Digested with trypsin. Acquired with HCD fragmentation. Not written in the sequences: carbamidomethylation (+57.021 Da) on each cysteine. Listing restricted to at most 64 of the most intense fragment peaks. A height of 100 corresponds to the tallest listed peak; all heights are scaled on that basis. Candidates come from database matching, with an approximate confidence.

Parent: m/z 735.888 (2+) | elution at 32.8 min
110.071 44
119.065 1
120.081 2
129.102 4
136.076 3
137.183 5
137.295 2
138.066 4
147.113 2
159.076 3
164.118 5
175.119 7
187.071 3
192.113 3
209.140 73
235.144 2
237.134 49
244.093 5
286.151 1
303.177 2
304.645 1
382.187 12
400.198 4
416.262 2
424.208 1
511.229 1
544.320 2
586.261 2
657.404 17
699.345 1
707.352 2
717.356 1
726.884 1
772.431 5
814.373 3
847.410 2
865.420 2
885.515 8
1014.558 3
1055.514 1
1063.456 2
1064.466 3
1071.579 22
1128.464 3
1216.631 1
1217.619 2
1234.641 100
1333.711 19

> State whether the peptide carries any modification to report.
Negative.

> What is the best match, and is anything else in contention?
HVYGELDLQIQR
Est. probability: 99%

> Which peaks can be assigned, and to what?
175.12 -> y1, 303.18 -> y2, 416.26 -> y3, 544.32 -> y4, 657.40 -> y5, 772.43 -> y6, 885.52 -> y7, 1014.56 -> y8, 1071.58 -> y9, 1234.64 -> y10, 1333.71 -> y11, 237.13 -> b2, 400.20 -> b3, 586.26 -> b5, 699.35 -> b6, 814.37 -> b7, 1055.51 -> b9, 286.15 -> y2-NH3, 1216.63 -> y10-H2O, 1217.62 -> y10-NH3, 382.19 -> b3-H2O, 209.14 -> a2, 726.88 -> precursor-H2O^2, 159.08 -> int(GE-CO), 187.07 -> int(GE), 110.07 -> imm. H, 136.08 -> imm. Y

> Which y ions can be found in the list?
y1, y2, y3, y4, y5, y6, y7, y8, y9, y10 and y11.

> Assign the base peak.
m/z 1234.641 corresponds to y10, i.e. the last 10 residues (YGELDLQIQR), charge 1+.

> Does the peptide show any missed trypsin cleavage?
Count: 0.

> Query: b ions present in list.
b2, b3, b5, b6, b7 and b9.